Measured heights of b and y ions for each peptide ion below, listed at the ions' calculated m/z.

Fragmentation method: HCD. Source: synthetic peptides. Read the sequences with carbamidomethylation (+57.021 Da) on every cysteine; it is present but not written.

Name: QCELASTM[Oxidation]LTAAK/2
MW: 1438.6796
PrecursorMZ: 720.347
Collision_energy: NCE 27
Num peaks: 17
147.113 9 y1
218.150 11 y2
289.096 24 b2
289.187 13 y3
390.235 14 y4
418.139 20 b3
503.319 6 y5
511.781 5 y10^2
531.223 6 b4
602.260 5 b5
650.354 7 y6
751.402 22 y7
838.434 93 y8
909.471 100 y9
1022.555 36 y10
1151.598 39 y11
1311.628 5 y12

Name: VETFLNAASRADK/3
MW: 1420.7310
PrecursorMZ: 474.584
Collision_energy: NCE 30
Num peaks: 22
147.113 17 y1
229.118 73 b2
262.140 5 y2
324.177 3 y6^2
330.166 9 b3
333.177 3 y3
359.696 7 y7^2
416.717 27 y8^2
473.259 55 y9^2
477.234 2 b4
489.278 3 y4
546.793 38 y10^2
576.310 21 y5
580.807 1 b11^2
597.317 100 y11^2
647.347 39 y6
661.839 36 y12^2
718.384 36 y7
832.427 64 y8
933.468 1 b9
945.511 32 y9
1092.580 2 y10

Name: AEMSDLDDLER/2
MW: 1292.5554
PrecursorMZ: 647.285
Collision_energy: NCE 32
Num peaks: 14
175.119 12 y1
201.087 77 b2
304.162 5 y2
332.127 6 b3
417.246 21 y3
419.159 2 b4
532.273 20 y4
534.186 2 b5
547.245 3 y9^2
647.299 43 y5
760.384 41 y6
875.411 47 y7
962.443 100 y8
1093.483 68 y9

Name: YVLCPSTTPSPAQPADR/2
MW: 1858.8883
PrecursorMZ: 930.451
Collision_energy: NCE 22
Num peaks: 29
175.119 7 y1
263.139 22 b2
290.146 2 y2
361.183 1 y3
376.223 18 b3
458.236 47 y4
469.738 1 y9^2
536.254 50 b4
586.294 5 y5
633.307 2 b5
662.828 44 y13^2
720.339 3 b6
742.844 58 y14^2
754.384 15 y7
799.386 36 y15^2
821.386 7 b7
841.416 2 y8
848.920 2 y16^2
922.434 42 b8
938.469 73 y9
1039.517 20 y10
1106.519 6 b10
1140.564 8 y11
1227.596 5 y12
1274.609 2 b12
1324.649 100 y13
1402.667 14 b13
1484.680 10 y14
1597.764 3 y15

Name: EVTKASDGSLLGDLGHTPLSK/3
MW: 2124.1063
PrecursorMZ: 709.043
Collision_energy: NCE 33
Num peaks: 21
147.113 61 y1
229.118 51 b2
234.145 52 y2
341.698 10 y6^2
347.229 10 y3
444.282 100 y4
512.775 21 y10^2
545.329 30 y5
569.317 15 y11^2
739.410 48 y7
788.378 11 b8
798.915 14 y16^2
834.434 29 y17^2
841.423 11 b17^2
852.494 25 y8
875.411 50 b9
898.481 17 y18^2
967.521 16 y9
988.495 43 b10
1024.542 94 y10
1137.626 31 y11

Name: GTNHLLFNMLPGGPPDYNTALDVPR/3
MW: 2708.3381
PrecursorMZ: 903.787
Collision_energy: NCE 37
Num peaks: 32
175.119 20 y1
272.172 44 y2
273.119 1 b3
371.240 100 y3
410.178 24 b4
449.233 3 b8^2
486.267 16 y4
514.753 4 b9^2
523.262 53 b5
599.351 15 y5
630.815 10 y11^2
636.346 39 b6
648.332 1 b12^2
670.388 19 y6
679.341 70 y12^2
707.852 2 y13^2
771.436 20 y7
783.415 21 b7
784.889 13 y15^2
885.479 25 y8
897.458 39 b8
1020.486 1 b19^2
1028.498 34 b9
1048.542 42 y9
1141.582 14 b10
1163.569 15 y10
1260.622 48 y11
1352.678 2 b13
1357.675 13 y12
1414.696 6 y13
1471.718 9 y14
1568.770 27 y15

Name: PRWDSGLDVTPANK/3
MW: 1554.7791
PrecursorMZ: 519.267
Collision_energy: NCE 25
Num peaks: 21
147.113 16 y1
261.156 7 y2
265.650 7 y5^2
350.164 7 b6^2
372.698 4 y7^2
406.706 13 b7^2
429.240 74 y8^2
429.246 74 y4
440.240 4 b3
464.220 100 b8^2
513.754 24 b9^2
530.293 78 y5
555.267 17 b4
564.278 28 b10^2
629.362 26 y6
642.299 6 b5
648.323 11 b12^2
699.321 39 b6
744.389 53 y7
812.405 20 b7
927.432 34 b8

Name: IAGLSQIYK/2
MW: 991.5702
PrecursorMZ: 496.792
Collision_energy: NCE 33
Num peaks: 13
147.113 11 y1
185.128 43 b2
242.150 22 b3
310.176 15 y2
355.234 1 b4
423.260 11 y3
442.266 1 b5
551.319 4 y4
570.325 6 b6
638.351 28 y5
751.435 7 y6
808.456 100 y7
879.493 79 y8

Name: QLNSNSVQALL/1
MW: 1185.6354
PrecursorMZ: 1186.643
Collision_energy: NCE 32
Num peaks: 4
242.150 100 b2
356.193 54 b3
644.300 46 b6
942.464 56 b9

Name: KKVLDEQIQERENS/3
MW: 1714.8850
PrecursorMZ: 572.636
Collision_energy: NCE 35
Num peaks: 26
106.050 12 y1
129.102 17 b2^2
220.093 4 y2
257.197 10 b2
292.692 3 b5^2
349.135 1 y3
356.266 11 b3
357.213 14 b6^2
381.672 4 y6^2
421.243 23 b7^2
469.350 11 b4
477.785 6 b8^2
505.237 20 y4
541.814 1 b9^2
584.377 16 b5
634.279 50 y5
684.386 2 b11^2
713.419 14 b6
748.907 4 b12^2
762.338 100 y6
794.402 1 y13^2
805.928 4 b13^2
841.478 35 b7
875.422 29 y7
954.562 5 b8
1003.480 2 y8

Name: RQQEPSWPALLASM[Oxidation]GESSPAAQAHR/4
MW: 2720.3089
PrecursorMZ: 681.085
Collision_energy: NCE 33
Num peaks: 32
175.119 37 y1
312.178 18 y2
327.178 11 y6^2
375.704 27 y7^2
383.215 18 y3
456.720 8 b7^2
505.246 21 b8^2
511.274 23 y4
540.765 14 b9^2
542.268 39 b4
555.768 10 y11^2
582.311 26 y5
597.307 14 b10^2
603.969 17 y18^3
629.286 22 y12^2
653.348 23 y6
672.802 49 y13^2
708.320 67 y14^2
726.353 79 b6
727.357 34 y21^3
750.401 96 y7
764.862 28 y15^2
806.401 9 b14^2
821.404 20 y16^2
837.433 36 y8
856.923 15 y17^2
905.449 37 y18^2
912.432 100 b7
924.465 43 y9
1080.522 29 b9
1110.529 27 y11
1193.606 16 b10

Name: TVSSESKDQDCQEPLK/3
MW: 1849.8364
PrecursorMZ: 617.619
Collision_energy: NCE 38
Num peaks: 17
147.113 52 y1
201.123 68 b2
260.197 19 y2
288.155 4 b3
357.250 100 y3
486.292 9 y4
614.351 6 y5
630.798 11 y10^2
674.314 19 y11^2
738.835 6 y12^2
774.381 25 y6
782.351 7 y13^2
825.867 23 y14^2
889.408 18 y7
1017.467 16 y8
1132.494 38 y9
1347.621 7 y11

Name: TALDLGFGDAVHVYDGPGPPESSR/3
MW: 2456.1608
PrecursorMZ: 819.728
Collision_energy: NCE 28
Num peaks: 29
173.092 53 b2
175.119 5 y1
286.176 20 b3
336.669 5 y6^2
349.183 5 y3
401.203 47 b4
413.706 4 y8^2
514.287 13 b5
571.309 6 b6
575.278 9 y5
599.299 11 b12^2
672.331 10 y6
699.326 16 y13^2
718.377 5 b7
748.860 5 y14^2
784.379 10 y15^2
826.405 13 y8
841.892 8 y16^2
870.403 28 y17^2
883.427 41 y9
943.937 17 y18^2
972.448 100 y19^2
998.454 11 y10
1028.990 34 y20^2
1086.503 40 y21^2
1143.045 17 y22^2
1161.517 18 y11
1260.585 5 y12
1397.644 12 y13